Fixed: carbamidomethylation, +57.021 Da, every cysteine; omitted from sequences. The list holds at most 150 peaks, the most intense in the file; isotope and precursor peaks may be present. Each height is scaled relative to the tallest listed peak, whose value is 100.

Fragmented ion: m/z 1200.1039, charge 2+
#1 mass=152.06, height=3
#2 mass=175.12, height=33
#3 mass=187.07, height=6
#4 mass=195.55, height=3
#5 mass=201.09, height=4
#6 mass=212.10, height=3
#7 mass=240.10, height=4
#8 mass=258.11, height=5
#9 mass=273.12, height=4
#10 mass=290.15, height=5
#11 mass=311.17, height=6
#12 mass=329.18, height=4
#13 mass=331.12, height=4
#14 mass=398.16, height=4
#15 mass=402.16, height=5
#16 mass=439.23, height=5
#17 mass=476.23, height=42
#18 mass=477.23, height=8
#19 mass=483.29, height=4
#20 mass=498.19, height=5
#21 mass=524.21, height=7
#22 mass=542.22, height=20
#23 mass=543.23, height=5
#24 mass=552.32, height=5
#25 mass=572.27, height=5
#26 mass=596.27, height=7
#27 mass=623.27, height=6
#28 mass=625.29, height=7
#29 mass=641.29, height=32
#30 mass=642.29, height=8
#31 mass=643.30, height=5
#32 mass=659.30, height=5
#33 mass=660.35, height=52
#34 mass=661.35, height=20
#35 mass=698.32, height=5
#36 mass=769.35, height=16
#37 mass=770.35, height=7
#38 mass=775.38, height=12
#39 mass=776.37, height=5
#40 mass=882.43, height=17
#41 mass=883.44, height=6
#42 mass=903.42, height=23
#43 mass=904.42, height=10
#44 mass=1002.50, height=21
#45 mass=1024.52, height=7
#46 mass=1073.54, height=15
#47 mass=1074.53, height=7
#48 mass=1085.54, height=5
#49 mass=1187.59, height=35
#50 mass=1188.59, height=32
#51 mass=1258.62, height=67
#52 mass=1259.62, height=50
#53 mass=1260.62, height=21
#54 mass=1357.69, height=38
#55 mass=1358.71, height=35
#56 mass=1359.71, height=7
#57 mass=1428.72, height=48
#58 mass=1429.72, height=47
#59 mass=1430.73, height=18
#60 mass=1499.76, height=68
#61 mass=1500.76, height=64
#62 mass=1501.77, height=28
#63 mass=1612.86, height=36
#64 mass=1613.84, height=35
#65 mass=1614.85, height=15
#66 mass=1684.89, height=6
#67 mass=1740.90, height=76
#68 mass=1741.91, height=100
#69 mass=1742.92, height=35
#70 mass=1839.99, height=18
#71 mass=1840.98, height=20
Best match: GSGEAGTVGALAAVANAVQDAIWDR, 99%
Formula: C102H163N31O36
Share of listed intensity explained: 84%
Bond coverage: 18 of 24
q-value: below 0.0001
Protein match: Xanthine dehydrogenase family protein, large subunit (SPO3019, Q5LP33)
Location: 713-737
Organism: Ruegeria pomeroyi
Neutral mass: 2398.193 Da
Peak annotations: 175.12: y1, 290.15: y2, 476.23: y3, 660.35: y5, 775.38: y6, 903.42: y7, 1002.50: y8, 1073.54: y9, 1187.59: y10, 1258.62: y11, 1357.69: y12, 1428.72: y13, 1499.76: y14, 1612.86: y15, 1740.90: y17, 1839.99: y18, 331.12: b4, 402.16: b5, 659.30: b8, 273.12: y2-NH3, 572.27: y4-NH3, 542.22: b7-H2O, 641.29: b8-H2O, 698.32: b9-H2O, 769.35: b10-H2O, 882.43: b11-H2O, 1024.52: b13-H2O, 187.07: GE internal, 201.09: EA internal, 240.10: GEA-H2O internal, 258.11: GEA internal, 329.18: AGTV internal, 477.23: y3 isotope, 543.23: b7-H2O isotope, 642.29: b8-H2O isotope, 643.30: b8-H2O 2nd isotope, 661.35: y5 isotope, 770.35: b10-H2O isotope, 904.42: y7 isotope, 1188.59: y10 isotope, 1259.62: y11 isotope, 1260.62: y11 2nd isotope, 1429.72: y13 isotope, 1430.73: y13 2nd isotope, 1500.76: y14 isotope, 1741.91: y17 isotope, 1742.92: y17 2nd isotope, 1840.98: y18 isotope

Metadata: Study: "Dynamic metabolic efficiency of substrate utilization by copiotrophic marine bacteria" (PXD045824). The study covers Alteromonas macleodii and Ruegeria pomeroyi DSS-3. The sample: strain: DSS-3; material: cells; medium: glucose + acetate. The digestion used trypsin. The data come from Orbitrap Fusion.